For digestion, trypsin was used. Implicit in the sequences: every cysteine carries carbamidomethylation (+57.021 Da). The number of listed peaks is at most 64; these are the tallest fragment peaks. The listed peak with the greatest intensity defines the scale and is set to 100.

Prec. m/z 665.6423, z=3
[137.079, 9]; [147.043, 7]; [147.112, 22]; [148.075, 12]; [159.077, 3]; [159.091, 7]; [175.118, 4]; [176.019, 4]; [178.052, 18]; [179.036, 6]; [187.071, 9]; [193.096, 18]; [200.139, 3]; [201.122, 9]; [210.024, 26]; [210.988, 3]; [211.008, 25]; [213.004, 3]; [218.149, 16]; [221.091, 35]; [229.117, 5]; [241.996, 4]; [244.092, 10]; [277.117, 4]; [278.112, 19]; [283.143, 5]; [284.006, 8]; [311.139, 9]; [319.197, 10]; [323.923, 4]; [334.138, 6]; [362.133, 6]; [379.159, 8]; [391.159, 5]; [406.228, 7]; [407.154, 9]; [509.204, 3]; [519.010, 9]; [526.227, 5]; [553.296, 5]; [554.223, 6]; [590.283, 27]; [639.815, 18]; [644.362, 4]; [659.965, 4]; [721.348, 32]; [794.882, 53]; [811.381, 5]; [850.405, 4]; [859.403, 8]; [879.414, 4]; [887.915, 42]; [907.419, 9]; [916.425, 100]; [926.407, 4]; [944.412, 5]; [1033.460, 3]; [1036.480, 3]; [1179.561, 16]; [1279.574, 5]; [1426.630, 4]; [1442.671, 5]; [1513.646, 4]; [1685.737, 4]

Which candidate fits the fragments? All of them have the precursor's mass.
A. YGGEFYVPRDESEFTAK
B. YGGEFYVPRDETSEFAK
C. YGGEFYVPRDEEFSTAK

Answer C: YGGEFYVPRDEEFSTAK.

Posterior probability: 99%
Identified fragments:
mz,ion
147.11,y_1
159.08,int GE-CO
187.07,int GE
193.10,a_2
200.14,y_2-H2O
201.12,y_2-NH3
218.15,y_2
221.09,b_2
244.09,int GGE
277.12,int EF
278.11,b_3
283.14,int FY-CO
311.14,int FY
319.20,y_3
334.14,int GEF
379.16,a_4
391.16,int GGEF
406.23,y_4
407.15,b_4
526.23,a_5
553.30,y_5
554.22,b_5
590.28,y_10^2
639.82,y_11^2
659.97,precursor-NH3^3
721.35,y_12^2
794.88,y_13^2
811.38,y_7
850.41,y_14-H2O^2
859.40,y_14^2
887.92,y_15^2
907.42,y_16-H2O^2
916.43,y_16^2
926.41,y_8
1179.56,y_10